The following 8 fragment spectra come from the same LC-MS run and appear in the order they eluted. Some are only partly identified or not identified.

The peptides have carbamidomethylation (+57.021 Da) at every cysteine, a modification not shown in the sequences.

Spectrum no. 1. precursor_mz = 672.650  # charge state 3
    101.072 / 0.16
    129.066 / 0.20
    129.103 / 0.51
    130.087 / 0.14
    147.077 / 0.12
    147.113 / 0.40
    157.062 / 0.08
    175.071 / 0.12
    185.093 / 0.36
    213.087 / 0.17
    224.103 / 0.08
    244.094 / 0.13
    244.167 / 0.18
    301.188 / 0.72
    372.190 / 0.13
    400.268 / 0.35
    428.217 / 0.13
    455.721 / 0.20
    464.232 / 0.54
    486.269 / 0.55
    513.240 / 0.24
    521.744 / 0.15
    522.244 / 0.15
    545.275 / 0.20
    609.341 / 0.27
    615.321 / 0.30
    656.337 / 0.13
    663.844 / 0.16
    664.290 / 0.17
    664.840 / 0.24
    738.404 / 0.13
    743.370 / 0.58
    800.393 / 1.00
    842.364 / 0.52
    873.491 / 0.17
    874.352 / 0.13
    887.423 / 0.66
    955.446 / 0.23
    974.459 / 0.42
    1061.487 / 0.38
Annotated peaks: 800.393 = y9; 301.188 = y3; 887.423 = y10; 743.370 = y8; 486.269 = y5; 842.364 = b9; 129.103 = y1-H2O; 974.459 = y11; 147.113 = y1; 1061.487 = y12; 185.093 = a2; 955.446 = b10; 129.066 = internal GA; 244.167 = y2; 664.290 = b15-NH3++; 213.087 = b2; 101.072 = immonium Q; 522.244 = y12-H2O++; 521.744 = b11++; 130.087 = y1-NH3; 428.217 = b4; 244.094 = internal N(+0.98)Q; 372.190 = y8++; 175.071 = internal SS; 147.077 = internal SS-CO; 157.062 = internal SS-H2O
Ranked matches:
1. DPSKN(+0.98)QGGGLSSSGAGEGQGPK, leaning
2. DPSKNQ(+0.98)GGGLSSSGAGEGQGPK, doubtful
Precursor neutral mass: 2014.928 Da

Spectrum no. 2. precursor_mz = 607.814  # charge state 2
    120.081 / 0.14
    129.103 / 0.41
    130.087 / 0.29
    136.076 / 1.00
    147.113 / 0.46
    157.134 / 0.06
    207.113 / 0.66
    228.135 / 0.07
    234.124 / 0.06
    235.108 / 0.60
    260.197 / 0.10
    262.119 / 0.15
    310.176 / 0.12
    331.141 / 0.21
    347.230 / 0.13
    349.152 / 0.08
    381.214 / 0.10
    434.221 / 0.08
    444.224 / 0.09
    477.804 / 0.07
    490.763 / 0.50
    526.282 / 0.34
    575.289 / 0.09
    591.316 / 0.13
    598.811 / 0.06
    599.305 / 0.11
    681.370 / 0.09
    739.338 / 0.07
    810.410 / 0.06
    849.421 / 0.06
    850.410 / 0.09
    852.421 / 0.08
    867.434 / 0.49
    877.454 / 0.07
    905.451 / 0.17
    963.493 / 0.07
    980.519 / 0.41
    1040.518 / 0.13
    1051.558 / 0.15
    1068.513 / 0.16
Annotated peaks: 136.076 = immonium Y; 207.113 = a2; 235.108 = b2; 490.763 = y8++; 867.434 = y7; 147.113 = y1; 129.103 = y1-H2O; 980.519 = y8; 526.282 = y9++; 130.087 = y1-NH3; 905.451 = b8; 1068.513 = b9; 1051.558 = y9; 1040.518 = a9; 310.176 = y2; 599.305 = parent-NH3++; 850.410 = y7-NH3; 681.370 = y5; 444.224 = b8-H2O++; 434.221 = y7++; 877.454 = a8; 963.493 = y8-NH3; 598.811 = parent-H2O++; 849.421 = y7-H2O; 810.410 = y6
Ranked matches:
1. YALGERQSYK, confident
PTMs: none
Chemical formula: C54H83N15O17
Precursor neutral mass: 1213.613 Da

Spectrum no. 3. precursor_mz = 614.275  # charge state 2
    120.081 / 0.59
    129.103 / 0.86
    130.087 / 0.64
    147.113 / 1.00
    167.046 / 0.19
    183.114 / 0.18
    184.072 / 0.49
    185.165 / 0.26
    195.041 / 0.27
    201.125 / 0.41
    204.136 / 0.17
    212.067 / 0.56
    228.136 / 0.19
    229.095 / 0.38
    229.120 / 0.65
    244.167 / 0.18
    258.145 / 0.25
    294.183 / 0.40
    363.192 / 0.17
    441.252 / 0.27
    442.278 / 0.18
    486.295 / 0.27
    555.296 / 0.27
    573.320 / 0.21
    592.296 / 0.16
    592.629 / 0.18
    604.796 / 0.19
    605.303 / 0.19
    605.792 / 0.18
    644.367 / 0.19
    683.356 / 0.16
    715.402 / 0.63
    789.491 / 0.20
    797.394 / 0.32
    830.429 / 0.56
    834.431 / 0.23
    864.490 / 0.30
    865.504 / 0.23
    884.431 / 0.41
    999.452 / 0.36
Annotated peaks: 147.113 = y1; 129.103 = y1-H2O; 130.087 = y1-NH3; 120.081 = immonium F; 212.067 = b2-NH3; 884.431 = y7; 294.183 = y2; 229.095 = b2; 999.452 = y8; 797.394 = y6; 441.252 = y3; 555.296 = y4; 683.356 = y5
Ranked matches:
1. NNN(+0.98)SNQNFFK, confident
PTMs: deamidation on N3
Chemical formula: C52H74N16O19
Precursor neutral mass: 1226.535 Da

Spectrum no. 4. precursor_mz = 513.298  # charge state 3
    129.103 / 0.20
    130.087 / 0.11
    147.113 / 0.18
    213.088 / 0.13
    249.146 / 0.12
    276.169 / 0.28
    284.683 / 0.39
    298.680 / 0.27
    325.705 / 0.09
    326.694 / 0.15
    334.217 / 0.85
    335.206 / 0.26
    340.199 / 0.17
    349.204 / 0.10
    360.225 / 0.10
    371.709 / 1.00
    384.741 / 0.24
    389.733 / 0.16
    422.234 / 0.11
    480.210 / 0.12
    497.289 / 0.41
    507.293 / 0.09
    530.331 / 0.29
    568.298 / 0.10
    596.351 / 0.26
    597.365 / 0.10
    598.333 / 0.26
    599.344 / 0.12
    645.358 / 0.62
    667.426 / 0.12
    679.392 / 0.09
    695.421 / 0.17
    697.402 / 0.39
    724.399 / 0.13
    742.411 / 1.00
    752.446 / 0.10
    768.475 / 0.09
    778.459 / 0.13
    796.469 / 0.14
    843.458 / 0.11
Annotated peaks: 371.709 = y7++; 742.411 = y7; 645.358 = y6; 497.289 = b4; 530.331 = y5; 298.680 = b5++; 596.351 = b5; 129.103 = y1-H2O; 147.113 = y1; 695.421 = b6; 389.733 = b7-H2O++; 796.469 = b7; 213.088 = internal PD; 778.459 = b7-H2O; 249.146 = b4++; 667.426 = a6; 422.234 = y8++; 130.087 = y1-NH3; 843.458 = y8; 360.225 = y3; 768.475 = a7; 507.293 = parent-H2O+++
Ranked matches:
1. RKPDVVTPN(+0.98)GLNVK, confident
PTMs: deamidation on N9
Chemical formula: C67H116N20O21
Precursor neutral mass: 1536.872 Da

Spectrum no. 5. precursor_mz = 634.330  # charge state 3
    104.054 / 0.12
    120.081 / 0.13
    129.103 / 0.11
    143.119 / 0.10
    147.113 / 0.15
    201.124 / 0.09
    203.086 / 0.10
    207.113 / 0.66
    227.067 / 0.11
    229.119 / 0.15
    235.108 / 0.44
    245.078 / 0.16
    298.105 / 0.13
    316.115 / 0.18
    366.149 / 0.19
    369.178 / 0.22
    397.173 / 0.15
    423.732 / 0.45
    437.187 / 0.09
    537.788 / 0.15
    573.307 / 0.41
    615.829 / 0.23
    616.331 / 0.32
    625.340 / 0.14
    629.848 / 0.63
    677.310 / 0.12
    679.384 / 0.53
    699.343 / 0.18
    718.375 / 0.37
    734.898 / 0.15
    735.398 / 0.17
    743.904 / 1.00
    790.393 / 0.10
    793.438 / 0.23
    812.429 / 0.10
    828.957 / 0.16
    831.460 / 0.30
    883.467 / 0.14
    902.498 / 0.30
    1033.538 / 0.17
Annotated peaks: 743.904 = y13++; 629.848 = y11++; 679.384 = y12++; 423.732 = y7++; 573.307 = y10++; 793.438 = y14++; 316.115 = b3; 735.398 = y13-NH3++; 245.078 = b2; 828.957 = y15++; 537.788 = y9++; 734.898 = y13-H2O++; 229.119 = internal VE; 397.173 = b4-H2O; 298.105 = b3-H2O; 227.067 = b2-H2O; 201.124 = internal VE-CO
Ranked matches:
1. EDAVEVLAIDNTSVRNR, confident
PTMs: none
Chemical formula: C78H133N25O30
Precursor neutral mass: 1899.968 Da

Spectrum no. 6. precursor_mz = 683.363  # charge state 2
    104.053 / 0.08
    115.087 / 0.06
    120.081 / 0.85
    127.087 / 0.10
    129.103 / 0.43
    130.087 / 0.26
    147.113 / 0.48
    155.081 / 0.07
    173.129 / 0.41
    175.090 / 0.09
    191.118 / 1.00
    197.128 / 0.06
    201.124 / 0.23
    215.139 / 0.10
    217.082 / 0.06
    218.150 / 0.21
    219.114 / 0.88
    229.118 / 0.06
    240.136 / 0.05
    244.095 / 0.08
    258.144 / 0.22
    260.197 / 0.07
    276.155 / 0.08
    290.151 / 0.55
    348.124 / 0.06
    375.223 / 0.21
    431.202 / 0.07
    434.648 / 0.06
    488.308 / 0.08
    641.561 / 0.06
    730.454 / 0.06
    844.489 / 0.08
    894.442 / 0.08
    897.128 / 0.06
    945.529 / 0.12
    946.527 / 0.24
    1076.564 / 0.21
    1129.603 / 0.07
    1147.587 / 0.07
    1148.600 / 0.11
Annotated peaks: 191.118 = a2; 219.114 = b2; 120.081 = immonium F; 290.151 = b3; 147.113 = y1; 129.103 = y1-H2O; 130.087 = y1-NH3; 201.124 = internal VE-CO; 258.144 = y2-H2O; 375.223 = y3; 1076.564 = y9; 945.529 = y8; 244.095 = internal N(+0.98)Q; 488.308 = y4; 276.155 = y2; 104.053 = immonium M; 844.489 = y7; 1129.603 = y10-H2O; 1147.587 = y10; 229.118 = internal VE; 217.082 = internal TN(+0.98); 348.124 = internal MTN(+0.98)
Ranked matches:
1. AFAMTN(+0.98)QILVEK, leaning
2. AFAMTNQ(+0.98)ILVEK, doubtful
Precursor neutral mass: 1364.711 Da

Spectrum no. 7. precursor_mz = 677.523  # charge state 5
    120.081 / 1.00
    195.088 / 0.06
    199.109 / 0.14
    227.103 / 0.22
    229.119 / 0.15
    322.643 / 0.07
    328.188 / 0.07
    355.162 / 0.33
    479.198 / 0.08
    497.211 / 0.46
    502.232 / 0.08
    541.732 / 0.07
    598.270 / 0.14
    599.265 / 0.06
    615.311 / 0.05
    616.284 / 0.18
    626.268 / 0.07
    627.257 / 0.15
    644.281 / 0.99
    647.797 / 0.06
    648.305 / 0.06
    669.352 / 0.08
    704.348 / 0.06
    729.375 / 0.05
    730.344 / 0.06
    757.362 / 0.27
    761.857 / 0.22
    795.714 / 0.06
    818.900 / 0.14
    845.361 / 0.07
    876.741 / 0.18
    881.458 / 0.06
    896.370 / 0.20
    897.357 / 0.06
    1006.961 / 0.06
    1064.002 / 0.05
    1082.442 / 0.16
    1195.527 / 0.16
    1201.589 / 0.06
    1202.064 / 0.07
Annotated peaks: 120.081 = immonium F; 644.281 = b6; 497.211 = b5; 355.162 = internal PEQ; 757.362 = b7; 227.103 = internal PE; 761.857 = y12++; 896.370 = y7; 616.284 = a6; 1082.442 = y8; 1195.527 = y9; 229.119 = internal LD; 627.257 = b6-NH3; 199.109 = internal PE-CO; 598.270 = y9++; 502.232 = internal PEQF; 479.198 = b5-H2O; 322.643 = b6++; 328.188 = internal DLV; 541.732 = y8++; 626.268 = b6-H2O; 195.088 = b2; 1006.961 = y16++; 648.305 = y10++ iso1; 647.797 = y10++; 704.348 = y11++; 730.344 = internal PEQFLD; 615.311 = internal PEQFL
Ranked matches:
1. HGSTNFIPEQFLDDFIDLVIWGHEHECK, fairly confident
PTMs: only the fixed ones
Chemical formula: C154H219N39O46S
Precursor neutral mass: 3382.579 Da

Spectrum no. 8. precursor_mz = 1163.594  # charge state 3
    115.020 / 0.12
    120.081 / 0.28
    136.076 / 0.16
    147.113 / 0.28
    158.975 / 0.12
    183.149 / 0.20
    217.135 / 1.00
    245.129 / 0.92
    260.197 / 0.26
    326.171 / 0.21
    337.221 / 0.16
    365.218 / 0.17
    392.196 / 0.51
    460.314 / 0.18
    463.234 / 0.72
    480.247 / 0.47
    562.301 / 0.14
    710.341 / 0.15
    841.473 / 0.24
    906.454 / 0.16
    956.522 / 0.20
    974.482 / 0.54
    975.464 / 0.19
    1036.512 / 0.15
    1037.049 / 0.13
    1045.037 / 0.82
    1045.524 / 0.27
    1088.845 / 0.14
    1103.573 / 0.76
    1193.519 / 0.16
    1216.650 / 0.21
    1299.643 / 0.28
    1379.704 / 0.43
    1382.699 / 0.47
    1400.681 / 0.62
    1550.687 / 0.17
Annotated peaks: 217.135 = a2; 245.129 = b2; 1045.037 = y18++; 1103.573 = y9; 463.234 = b4; 1400.681 = b12; 974.482 = b8; 392.196 = b3; 480.247 = internal PGPID; 1382.699 = b12-H2O; 1379.704 = y11; 147.113 = y1; 120.081 = immonium F; 1299.643 = b11; 260.197 = y2; 841.473 = y7; 1216.650 = y10; 326.171 = internal PEV; 956.522 = y8; 460.314 = y4; 365.218 = internal PGPI; 136.076 = immonium Y; 1036.512 = y18-NH3++; 562.301 = b5
Ranked matches:
1. PFFAVQFHPEVTPGPIDTEYLFDSFFSLIK, confident
PTMs: none
Chemical formula: C171H238N34O45
Precursor neutral mass: 3487.760 Da

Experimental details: This sample is of Homo sapiens origin. Sample details: method: Q Exactive, LC-MS/MS. Cleavage enzyme: trypsin. Fragmented by HCD.